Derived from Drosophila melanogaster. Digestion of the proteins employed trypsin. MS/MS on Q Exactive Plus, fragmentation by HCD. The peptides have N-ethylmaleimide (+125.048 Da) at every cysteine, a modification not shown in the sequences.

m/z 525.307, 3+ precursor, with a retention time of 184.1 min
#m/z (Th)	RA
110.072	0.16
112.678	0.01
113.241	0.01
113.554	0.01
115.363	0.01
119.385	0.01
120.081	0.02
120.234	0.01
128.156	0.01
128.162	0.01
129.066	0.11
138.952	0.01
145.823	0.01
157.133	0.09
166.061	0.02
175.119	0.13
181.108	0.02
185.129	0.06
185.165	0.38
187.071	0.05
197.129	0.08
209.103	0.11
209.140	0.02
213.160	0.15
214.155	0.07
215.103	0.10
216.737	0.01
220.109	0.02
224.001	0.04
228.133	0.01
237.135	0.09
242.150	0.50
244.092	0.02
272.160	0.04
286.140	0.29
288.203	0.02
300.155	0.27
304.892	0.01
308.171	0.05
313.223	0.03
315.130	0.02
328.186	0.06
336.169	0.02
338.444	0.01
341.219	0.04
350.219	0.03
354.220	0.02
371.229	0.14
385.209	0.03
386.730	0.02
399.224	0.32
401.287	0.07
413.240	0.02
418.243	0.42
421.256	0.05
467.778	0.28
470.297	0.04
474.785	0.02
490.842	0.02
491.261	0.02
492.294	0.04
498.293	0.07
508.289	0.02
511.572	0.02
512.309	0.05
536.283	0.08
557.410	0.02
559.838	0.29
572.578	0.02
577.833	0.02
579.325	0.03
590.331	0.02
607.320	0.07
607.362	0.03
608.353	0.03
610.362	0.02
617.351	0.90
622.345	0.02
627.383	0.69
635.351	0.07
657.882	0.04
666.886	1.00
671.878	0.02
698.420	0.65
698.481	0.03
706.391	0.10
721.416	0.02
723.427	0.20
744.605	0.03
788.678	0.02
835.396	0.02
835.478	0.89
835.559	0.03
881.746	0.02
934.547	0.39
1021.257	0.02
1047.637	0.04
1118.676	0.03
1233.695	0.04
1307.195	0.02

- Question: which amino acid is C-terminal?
  Arginine (R)

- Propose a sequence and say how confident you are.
  GAIVDAIVHAPELIR [99%]

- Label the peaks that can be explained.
  y_1 +R 175.119
y_2 +I 288.203
y_3 +L 401.287
y_5 +PE 627.383
y_6 +A 698.420
y_7 +H 835.478
y_7++ 418.243
y_8 +V 934.547
y_8++ 467.778
y_9 +I 1047.637
y_10 +A 1118.676
y_10++ 559.838
y_11 +D 1233.695
y_11++ 617.351
y_12++ +V 666.886
y_13++ +I 723.427
b_2 +GA 129.066
b_3 +I 242.150
b_4 +V 341.219
y_5-NH3 610.362
y_12-H2O++ 657.882
a_3 214.155
a_4 313.223
internal AI-CO 157.133
internal HA-CO 181.108
internal AI 185.129
internal IV-CO 185.165
internal DA 187.071
internal HA 209.103
internal VH-CO 209.140
internal IV 213.160
internal VD 215.103
internal VH 237.135
internal VDA 286.140
internal DAI 300.155
internal VHA 308.171
internal IVD 328.186
internal IVH 350.219
internal AIVD 399.224
internal AIVH 421.256
H immonium 110.072

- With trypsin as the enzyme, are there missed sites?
  Missed sites: 0.

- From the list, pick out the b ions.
  b2, b3 and b4.

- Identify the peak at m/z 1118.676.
  m/z 1118.676 is identified as y_10, representing the last 10 residues (AIVHAPELIR), charge 1+.

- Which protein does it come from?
  GH01576p (msk, Q86NK4), residues 95 to 109.